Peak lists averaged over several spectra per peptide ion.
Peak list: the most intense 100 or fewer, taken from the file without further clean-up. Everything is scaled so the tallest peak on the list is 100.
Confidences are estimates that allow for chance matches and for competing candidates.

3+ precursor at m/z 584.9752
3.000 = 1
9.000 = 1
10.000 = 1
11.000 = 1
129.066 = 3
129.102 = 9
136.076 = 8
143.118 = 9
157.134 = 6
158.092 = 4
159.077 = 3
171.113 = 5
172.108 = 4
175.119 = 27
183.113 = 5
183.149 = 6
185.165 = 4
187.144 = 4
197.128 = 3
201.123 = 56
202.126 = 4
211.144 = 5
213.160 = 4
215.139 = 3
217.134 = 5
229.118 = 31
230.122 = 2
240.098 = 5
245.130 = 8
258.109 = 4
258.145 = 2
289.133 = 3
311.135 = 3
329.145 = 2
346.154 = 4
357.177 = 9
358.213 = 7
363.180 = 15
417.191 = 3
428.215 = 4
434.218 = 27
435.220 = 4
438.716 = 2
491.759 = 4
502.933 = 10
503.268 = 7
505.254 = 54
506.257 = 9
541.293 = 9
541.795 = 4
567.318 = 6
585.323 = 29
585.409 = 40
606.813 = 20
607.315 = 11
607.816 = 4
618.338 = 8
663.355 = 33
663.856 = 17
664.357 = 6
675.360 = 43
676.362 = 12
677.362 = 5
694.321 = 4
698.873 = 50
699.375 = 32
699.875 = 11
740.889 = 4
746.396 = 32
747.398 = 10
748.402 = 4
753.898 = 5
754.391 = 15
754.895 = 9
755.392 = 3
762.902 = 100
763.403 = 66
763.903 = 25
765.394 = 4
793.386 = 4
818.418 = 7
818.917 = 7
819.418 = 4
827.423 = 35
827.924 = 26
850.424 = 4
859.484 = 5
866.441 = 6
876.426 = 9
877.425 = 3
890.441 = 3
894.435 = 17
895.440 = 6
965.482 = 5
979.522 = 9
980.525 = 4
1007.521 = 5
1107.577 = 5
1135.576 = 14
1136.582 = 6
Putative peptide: VEQALMVTIAGIAAGMR, carrying a sodium ion in place of a proton (+21.982 Da) at an undetermined site
Certainty: almost certain
Taxon: Escherichia coli
Peaks accounted for: 175.119: y1, 363.180: y3, 434.218: y4, 505.254: y5, 618.338: y6, 675.360: y7, 746.396: y8, 859.484: y9, 827.423: y16++, 694.321: b6, 793.386: b7, 894.435: b8, 1007.521: b9, 1135.576: b11, 158.092: y1-NH3, 289.133: y2-NH3, 346.154: y3-NH3, 417.191: y4-NH3, 818.418: y16-H2O++, 876.426: b8-H2O, 765.394: a7, 866.441: a8, 979.522: a9, 1107.577: a11, 435.220: y4 M+1, 506.257: y5 M+1, 676.362: y7 M+1, 677.362: y7 M+2, 747.398: y8 M+1, 748.402: y8 M+2, 818.917: y16-H2O++ M+1, 819.418: y16-H2O++ M+2, 827.924: y16++ M+1, 877.425: b8-H2O M+1, 895.440: b8 M+1, 980.525: a9 M+1, 1136.582: b11 M+1

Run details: Sample source (organism): Escherichia coli. The data were collected using HCD fragmentation.